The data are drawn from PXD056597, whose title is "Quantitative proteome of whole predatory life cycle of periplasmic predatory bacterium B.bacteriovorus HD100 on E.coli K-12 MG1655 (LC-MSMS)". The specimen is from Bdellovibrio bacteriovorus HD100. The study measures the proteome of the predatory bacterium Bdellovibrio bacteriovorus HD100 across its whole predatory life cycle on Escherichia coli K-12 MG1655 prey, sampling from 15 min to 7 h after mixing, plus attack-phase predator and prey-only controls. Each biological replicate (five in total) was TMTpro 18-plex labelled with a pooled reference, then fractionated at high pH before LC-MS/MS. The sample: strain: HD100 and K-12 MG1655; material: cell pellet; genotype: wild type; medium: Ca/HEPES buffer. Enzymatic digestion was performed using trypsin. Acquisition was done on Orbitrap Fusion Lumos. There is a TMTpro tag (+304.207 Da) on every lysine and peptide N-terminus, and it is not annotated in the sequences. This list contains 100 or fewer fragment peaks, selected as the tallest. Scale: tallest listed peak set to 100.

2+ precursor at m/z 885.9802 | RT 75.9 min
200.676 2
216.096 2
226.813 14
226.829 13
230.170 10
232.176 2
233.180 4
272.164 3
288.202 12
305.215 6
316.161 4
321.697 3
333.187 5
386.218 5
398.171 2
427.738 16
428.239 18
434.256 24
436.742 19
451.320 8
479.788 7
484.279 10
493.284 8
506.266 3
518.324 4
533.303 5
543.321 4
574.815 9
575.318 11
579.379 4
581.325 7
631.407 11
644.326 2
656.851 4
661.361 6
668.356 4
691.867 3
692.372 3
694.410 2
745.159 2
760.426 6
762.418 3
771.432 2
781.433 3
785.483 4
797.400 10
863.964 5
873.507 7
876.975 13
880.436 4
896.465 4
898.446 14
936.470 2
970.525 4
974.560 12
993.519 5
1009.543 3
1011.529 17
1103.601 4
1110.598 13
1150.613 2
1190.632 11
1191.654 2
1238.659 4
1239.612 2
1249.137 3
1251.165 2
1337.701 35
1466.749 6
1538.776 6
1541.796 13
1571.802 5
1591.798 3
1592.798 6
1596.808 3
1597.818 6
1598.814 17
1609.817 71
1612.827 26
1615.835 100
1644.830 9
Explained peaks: 1337.701 -> y12; 434.256 -> b1; 1011.529 -> b6; 898.446 -> b5; 1110.598 -> b7; 876.975 -> parent-H2O(2+); 974.560 -> y9; 1190.632 -> y11; 797.400 -> b4; 581.325 -> b2; 873.507 -> y8; 661.361 -> y6; 760.426 -> y7; 305.215 -> tag ion; 533.303 -> y5; 333.187 -> y3; 993.519 -> b6-H2O; 668.356 -> b3; 316.161 -> y3-NH3; 880.436 -> b5-H2O; 1238.659 -> b8; 1103.601 -> y10
Best hit: EFSETLVQSLGTR (near certain, 99%)
Mods: only the fixed ones
Elemental formula: C71[13C]7H128N18[15N]2O26
Calculated mass: 1769.9484 Da
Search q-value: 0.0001
Protein match: Cell division inhibitor SULA (sulA, Q6ML18)
Location: 232-244
Taxon: Bdellovibrio bacteriovorus
Observed mass: 1769.946 Da
Likely co-fragmented peptide: THVETIYYAYVLDSDQK (3+, m/z 885.14): 451.320 -> y1; 543.321 -> b2; 579.379 -> y2; 771.432 -> b4; 781.433 -> y4; 896.465 -> y5; 1009.543 -> y6